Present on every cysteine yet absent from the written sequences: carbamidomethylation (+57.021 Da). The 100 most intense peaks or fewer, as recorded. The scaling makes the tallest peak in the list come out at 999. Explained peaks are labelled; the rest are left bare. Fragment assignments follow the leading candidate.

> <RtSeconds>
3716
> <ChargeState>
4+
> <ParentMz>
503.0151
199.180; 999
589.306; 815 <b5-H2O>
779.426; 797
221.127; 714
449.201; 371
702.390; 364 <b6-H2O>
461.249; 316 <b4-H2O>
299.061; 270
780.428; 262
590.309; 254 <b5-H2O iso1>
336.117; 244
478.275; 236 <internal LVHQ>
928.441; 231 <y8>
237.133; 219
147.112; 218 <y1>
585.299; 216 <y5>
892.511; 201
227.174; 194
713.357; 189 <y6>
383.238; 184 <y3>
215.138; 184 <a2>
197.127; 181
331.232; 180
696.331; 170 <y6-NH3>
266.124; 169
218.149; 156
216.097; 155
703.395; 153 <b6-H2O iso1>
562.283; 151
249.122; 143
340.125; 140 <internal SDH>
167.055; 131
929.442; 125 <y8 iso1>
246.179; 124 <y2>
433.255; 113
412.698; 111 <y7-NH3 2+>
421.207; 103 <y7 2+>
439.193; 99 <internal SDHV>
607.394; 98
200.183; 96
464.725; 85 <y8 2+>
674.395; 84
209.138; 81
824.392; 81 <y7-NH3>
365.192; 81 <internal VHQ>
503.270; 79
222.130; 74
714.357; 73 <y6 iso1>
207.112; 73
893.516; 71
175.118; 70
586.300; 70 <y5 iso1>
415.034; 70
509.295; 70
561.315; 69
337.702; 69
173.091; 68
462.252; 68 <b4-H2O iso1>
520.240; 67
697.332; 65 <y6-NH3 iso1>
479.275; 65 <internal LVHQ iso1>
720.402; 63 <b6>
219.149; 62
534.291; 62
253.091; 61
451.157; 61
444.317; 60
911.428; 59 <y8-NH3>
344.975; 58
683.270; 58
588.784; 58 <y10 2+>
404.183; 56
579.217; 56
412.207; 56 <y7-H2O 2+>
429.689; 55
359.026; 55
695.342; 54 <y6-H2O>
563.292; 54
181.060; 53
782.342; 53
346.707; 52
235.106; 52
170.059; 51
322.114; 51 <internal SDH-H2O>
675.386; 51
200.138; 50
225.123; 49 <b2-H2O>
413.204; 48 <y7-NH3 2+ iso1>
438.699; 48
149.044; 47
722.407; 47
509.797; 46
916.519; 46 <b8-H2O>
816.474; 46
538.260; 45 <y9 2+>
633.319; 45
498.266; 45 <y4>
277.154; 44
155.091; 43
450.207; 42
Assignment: ELVHQLLTFSQQSDHVK, almost certain, 99%
Mods: none
Elemental formula: C89H141N25O28
Theoretical neutral mass: 2008.0378 Da
Error: -3.2 ppm
Share of listed intensity explained: 40%
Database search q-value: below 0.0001
Protein: histidine kinase (NITMOv2_0173, A0A0K2G6N9)
Location: 611-627
Taxon: Nitrospira moscoviensis
Neutral mass: 2008.031 Da
Order not shown by the fragments: E1-L6
Probable co-eluting peptide: LLGDYLIAK [z=2] - 218.149 is y2 | 227.174 is b2 | 331.232 is y3 | 444.317 is y4 | 562.283 is b5 | 722.407 is y6 | 779.426 is y7 | 892.511 is y8

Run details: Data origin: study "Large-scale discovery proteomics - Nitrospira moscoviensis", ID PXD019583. Material from Nitrospira moscoviensis was analysed. Conditions of this sample: run type: fraction series; strain: M-1; genome: NZ_CP011801.1; material: cells; medium: NOB mineral salts medium with nitrite; setting: membrane bioreactor, steady state; extract: soluble protein fraction, high pH reversed-phase fractionated; fraction: high pH fraction 6. Peptides were generated by digestion with trypsin. Run on Q Exactive.